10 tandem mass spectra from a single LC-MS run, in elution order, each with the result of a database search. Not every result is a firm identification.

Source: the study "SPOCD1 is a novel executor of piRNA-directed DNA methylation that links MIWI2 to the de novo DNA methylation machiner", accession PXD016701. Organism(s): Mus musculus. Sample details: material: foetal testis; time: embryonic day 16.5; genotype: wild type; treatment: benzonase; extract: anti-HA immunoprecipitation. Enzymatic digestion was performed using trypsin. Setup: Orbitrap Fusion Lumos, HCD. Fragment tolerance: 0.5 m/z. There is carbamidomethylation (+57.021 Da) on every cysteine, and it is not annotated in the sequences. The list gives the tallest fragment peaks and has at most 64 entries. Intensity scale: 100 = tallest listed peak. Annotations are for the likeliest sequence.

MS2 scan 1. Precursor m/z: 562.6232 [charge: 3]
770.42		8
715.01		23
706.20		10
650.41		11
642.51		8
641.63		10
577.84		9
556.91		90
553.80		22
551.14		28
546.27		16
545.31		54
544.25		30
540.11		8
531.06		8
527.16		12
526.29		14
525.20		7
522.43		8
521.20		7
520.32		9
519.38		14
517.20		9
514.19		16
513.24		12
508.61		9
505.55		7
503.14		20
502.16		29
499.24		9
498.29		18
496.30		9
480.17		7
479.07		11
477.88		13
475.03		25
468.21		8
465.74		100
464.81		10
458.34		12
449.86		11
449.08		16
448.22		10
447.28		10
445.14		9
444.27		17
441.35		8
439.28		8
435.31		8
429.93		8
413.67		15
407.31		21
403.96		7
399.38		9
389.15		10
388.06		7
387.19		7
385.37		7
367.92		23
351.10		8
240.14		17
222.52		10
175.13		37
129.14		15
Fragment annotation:
- b2-H2O, 240.14
- b3, 387.19
- y7 2+, 458.34
- y8 2+, 522.43
- parent-H2O 3+, 556.91
- y10 2+, 650.41
- y11 2+, 715.01
Call: EKEQQQQQQQQKK
Estimated probability: 99%
Error: -0.9 ppm | Bond coverage: 4 of 12 | Measured neutral mass: 1684.848 Da

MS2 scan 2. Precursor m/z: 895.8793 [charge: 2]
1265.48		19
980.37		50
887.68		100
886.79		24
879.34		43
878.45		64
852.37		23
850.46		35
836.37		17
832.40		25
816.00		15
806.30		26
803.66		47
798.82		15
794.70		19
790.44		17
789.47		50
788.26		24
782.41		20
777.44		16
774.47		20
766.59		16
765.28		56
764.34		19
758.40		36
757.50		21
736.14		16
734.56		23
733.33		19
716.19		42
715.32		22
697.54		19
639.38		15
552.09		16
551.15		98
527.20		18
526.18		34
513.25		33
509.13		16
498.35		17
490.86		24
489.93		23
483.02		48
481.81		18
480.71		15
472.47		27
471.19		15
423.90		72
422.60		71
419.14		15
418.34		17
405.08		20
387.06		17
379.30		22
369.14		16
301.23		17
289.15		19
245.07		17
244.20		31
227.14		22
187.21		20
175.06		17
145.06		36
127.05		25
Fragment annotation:
- y1, 175.06
- b2-NH3, 227.14
- b2, 244.20
- b3, 301.23
- y3-NH3, 405.08
- a6, 498.35
- b6-NH3, 509.13
- b6, 526.18
- y4, 551.15
- y4 M+1, 552.09
- y12 2+, 697.54
- y6, 765.28
- y14 2+, 774.47
- y15 2+, 852.37
- parent-H2O 2+, 886.79
- parent-NH3 2+, 887.68
- y10, 1265.48
Call: SRGPGAPCQDVDECSR
Estimated probability: 99%
Error: -1.7 ppm | Bond coverage: 8 of 15 | Measured neutral mass: 1789.744 Da

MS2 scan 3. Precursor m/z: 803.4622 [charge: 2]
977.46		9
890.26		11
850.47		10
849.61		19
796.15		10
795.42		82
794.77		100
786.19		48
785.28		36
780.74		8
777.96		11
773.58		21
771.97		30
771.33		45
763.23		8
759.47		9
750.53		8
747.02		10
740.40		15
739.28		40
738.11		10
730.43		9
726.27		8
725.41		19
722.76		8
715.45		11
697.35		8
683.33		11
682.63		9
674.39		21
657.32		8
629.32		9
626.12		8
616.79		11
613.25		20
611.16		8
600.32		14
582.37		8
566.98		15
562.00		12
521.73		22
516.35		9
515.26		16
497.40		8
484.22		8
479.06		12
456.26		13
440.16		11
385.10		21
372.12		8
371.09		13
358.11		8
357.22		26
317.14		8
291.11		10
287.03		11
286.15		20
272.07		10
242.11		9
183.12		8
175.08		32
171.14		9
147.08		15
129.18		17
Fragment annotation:
- y1, 175.08
- b2, 242.11
- a4, 456.26
- b4, 484.22
- y8 2+ or y4-H2O, 497.40
- y4, 515.26
- y9 2+, 562.00
- b5, 613.25
- y12 2+, 747.02
- b6, 750.53
- parent-H2O 2+, 794.77
- parent-NH3 2+, 795.42
- b7, 849.61
- b7 M+1, 850.47
Call: LQNKEHVIEALRR
Estimated probability: 90%
Error: -0.8 ppm | Bond coverage: 8 of 12 | Measured neutral mass: 1604.910 Da

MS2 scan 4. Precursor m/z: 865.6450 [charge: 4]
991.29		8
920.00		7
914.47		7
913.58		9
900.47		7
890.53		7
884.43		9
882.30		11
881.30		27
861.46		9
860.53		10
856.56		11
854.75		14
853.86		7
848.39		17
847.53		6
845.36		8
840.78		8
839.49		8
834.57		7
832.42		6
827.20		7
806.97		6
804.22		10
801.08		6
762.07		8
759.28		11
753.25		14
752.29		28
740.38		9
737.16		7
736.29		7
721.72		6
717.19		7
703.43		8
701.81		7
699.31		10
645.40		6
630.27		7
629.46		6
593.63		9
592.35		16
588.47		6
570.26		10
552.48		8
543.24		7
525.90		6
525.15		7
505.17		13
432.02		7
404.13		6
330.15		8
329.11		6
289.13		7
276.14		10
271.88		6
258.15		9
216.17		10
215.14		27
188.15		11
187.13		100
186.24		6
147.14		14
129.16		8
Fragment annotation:
- y1-H2O, 129.16
- y1, 147.14
- a2, 187.13
- b2, 215.14
- y2-H2O, 258.15
- y2, 276.14
- y3, 404.13
- y4 or y8 2+, 505.17
- b5, 543.24
- y5, 592.35
- b12 2+, 703.43
- y14 2+, 740.38
- y6, 752.29
- y6 M+1, 753.25
- y7, 881.30
- y7 M+1, 882.30
- b8, 913.58
- y17 2+, 920.00
Call: TISQIKLESEM[+15.9949]ETDCKAPTAGSGQECSTQEK
Estimated probability: 90%
Error: +0.6 ppm | Bond coverage: 12 of 30 | Measured neutral mass: 3458.551 Da

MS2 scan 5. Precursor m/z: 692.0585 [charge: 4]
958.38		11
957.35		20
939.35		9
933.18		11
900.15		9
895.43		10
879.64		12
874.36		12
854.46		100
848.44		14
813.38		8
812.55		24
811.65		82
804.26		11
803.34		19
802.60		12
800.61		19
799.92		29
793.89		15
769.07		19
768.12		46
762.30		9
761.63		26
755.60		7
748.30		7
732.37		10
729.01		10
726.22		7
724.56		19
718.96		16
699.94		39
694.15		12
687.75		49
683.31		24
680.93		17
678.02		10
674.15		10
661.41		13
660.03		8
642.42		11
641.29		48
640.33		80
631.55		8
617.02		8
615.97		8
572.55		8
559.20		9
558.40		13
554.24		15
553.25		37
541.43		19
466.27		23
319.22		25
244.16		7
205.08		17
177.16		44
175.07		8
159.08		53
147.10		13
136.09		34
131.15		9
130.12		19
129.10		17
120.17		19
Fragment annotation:
- imm(Y), 136.09
- imm(W), 159.08
- y1, 175.07
- b8, 661.41
- parent-H2O 4+, 687.75
- b9, 732.37
- b19-H2O 2+, 802.60
- b10, 803.34
- b10 M+1, 804.26
- b19 2+, 811.65
- b11, 874.36
- b21-H2O 2+, 895.43
Call: [+42.0106]-MSGSGAAGAAAGPAPPAQEEGM[+15.9949]TWWYR
Estimated probability: 60%
Runners-up: FGVPQIGEFYGATECNCSIANMDGK, 5%
More than one sequence is compatible with the scan.
Measured neutral mass: 2764.205 Da

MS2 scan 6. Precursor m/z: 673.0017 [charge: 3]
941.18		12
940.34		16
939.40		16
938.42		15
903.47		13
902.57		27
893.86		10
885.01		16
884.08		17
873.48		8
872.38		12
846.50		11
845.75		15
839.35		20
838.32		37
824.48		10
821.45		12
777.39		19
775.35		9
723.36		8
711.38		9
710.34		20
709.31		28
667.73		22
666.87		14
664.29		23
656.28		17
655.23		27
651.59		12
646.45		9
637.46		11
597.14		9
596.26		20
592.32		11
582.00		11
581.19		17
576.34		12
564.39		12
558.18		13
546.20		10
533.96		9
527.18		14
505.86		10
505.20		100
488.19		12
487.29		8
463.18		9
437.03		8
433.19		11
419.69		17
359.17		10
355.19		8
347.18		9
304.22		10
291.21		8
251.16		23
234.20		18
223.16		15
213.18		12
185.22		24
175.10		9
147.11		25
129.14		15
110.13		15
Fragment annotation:
- y1-H2O, 129.14
- y1, 147.11
- a2, 223.16
- y2, 234.20
- b2, 251.16
- b6 2+, 355.19
- b7 2+, 419.69
- y5, 592.32
- b5, 596.26
- b5 M+1, 597.14
- b6, 709.31
- y6, 723.36
- b13 2+, 777.39
- y7, 824.48
- b7, 838.32
- b7 M+1, 839.35
- y8, 938.42
Call: HLEDTLEQLNTMKTESK
Estimated probability: 99%
Error: -0.0 ppm | Bond coverage: 11 of 16 | Measured neutral mass: 2015.983 Da

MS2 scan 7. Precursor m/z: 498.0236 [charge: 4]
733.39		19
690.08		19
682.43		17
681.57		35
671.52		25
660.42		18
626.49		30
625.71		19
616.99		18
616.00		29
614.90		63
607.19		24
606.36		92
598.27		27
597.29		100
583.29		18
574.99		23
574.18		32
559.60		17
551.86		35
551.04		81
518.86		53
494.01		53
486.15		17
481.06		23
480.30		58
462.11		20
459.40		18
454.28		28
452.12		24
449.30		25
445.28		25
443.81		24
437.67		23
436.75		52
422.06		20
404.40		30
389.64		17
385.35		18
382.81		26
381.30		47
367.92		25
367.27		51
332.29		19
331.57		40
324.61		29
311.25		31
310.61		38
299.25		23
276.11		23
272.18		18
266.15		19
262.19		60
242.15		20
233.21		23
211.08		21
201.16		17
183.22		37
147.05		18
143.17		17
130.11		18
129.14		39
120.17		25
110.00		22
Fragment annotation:
- imm(H), 110.00
- b2, 266.15
- y2, 272.18
- b4 2+, 276.11
- b6 2+, 381.30
- b7 2+, 445.28
- b3, 452.12
- y12 3+, 480.30
- y9 2+, 551.04
- b9 2+, 559.60
- y5, 597.29
- y5 M+1, 598.27
- y10 2+, 614.90
- y11 2+, 671.52
Call: HKWVPLQIDM[+15.9949]KPEVPR
Estimated probability: 99%
Error: -0.6 ppm | Bond coverage: 9 of 15 | Measured neutral mass: 1988.065 Da

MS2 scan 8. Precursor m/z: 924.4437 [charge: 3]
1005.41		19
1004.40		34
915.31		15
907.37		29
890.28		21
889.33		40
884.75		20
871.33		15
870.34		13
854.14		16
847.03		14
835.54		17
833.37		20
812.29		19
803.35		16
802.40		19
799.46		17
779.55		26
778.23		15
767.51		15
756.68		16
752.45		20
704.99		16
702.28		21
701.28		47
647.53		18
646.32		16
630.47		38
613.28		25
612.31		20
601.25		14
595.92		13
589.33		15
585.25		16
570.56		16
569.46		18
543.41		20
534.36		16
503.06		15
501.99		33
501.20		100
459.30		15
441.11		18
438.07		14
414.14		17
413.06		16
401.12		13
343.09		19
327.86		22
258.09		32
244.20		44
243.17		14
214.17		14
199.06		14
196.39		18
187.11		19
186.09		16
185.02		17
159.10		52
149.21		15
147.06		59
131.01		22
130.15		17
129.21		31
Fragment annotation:
- y1, 147.06
- imm(W), 159.10
- a2, 214.17
- y2, 244.20
- y4, 501.20
- b5, 585.25
- y6, 701.28
- y6 M+1, 702.28
- b7, 799.46
- y7 or y14 2+, 802.40
- y8-H2O, 871.33
- b17 2+, 884.75
- y8, 889.33
- y8 M+1, 890.28
- y9, 1004.40
- y9 M+1, 1005.41
Call: LKEVDDVLGGAAAWENVDSTAEPCPK
Estimated probability: 90%
Error: -1.0 ppm | Bond coverage: 8 of 25 | Measured neutral mass: 2770.309 Da

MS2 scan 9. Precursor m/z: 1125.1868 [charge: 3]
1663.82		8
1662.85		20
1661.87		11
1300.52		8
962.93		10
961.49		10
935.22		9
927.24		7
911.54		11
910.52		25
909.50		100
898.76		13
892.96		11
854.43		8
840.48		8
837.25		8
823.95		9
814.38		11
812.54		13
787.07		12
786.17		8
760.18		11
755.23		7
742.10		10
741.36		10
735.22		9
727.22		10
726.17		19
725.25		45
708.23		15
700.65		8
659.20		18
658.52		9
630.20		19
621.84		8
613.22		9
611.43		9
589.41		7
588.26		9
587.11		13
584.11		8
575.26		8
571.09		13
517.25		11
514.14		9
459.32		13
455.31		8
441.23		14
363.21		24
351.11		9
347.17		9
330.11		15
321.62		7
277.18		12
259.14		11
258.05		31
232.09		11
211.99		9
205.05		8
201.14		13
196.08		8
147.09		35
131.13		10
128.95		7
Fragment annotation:
- y2, 232.09
- y5 2+, 258.05
- y8 2+, 363.21
- y10 2+, 455.31
- y5, 514.14
- y6, 571.09
- y14 2+ or b5-NH3, 630.20
- y8-NH3, 708.23
- y8, 725.25
- y8 M+1, 726.17
- b6, 760.18
- y9, 812.54
- y23-H2O 2+, 892.96
- y10, 909.50
- y10 M+1, 910.52
Call: SWM[+15.9949]EPLPGFPGGAGGGGGSGGGGGGGPGPVPSPGGPANGR
Estimated probability: 50%
Measured neutral mass: 3372.539 Da

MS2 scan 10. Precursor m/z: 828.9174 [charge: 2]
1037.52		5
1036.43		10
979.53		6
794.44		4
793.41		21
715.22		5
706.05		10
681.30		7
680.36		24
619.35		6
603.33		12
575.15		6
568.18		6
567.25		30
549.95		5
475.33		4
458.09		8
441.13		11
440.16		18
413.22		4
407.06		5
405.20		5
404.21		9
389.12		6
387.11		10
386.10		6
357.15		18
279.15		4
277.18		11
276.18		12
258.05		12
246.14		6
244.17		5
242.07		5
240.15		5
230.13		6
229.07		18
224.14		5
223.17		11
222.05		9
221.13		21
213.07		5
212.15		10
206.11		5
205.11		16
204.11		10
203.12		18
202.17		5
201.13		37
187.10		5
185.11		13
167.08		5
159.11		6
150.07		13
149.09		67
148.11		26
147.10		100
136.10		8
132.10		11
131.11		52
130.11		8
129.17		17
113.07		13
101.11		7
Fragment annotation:
- y1-H2O, 129.17
- imm(Y), 136.10
- y1, 147.10
- imm(W), 159.11
- a2, 201.13
- b2, 229.07
- y2-H2O, 258.05
- y2, 276.18
- b3, 357.15
- y3-H2O, 386.10
- y3-NH3, 387.11
- y3, 404.21
- b4-H2O, 440.16
- b4, 458.09
- y4, 567.25
- y4 M+1, 568.18
- b5-H2O, 603.33
- y5, 680.36
- y5 M+1, 681.30
- y6, 793.41
- y6 M+1, 794.44
- y7, 979.53
- y8, 1036.43
- y8 M+1, 1037.52
Call: DLQTYGWLLYQEK
Estimated probability: 99%
Error: +0.4 ppm | Bond coverage: 11 of 12 | Measured neutral mass: 1655.820 Da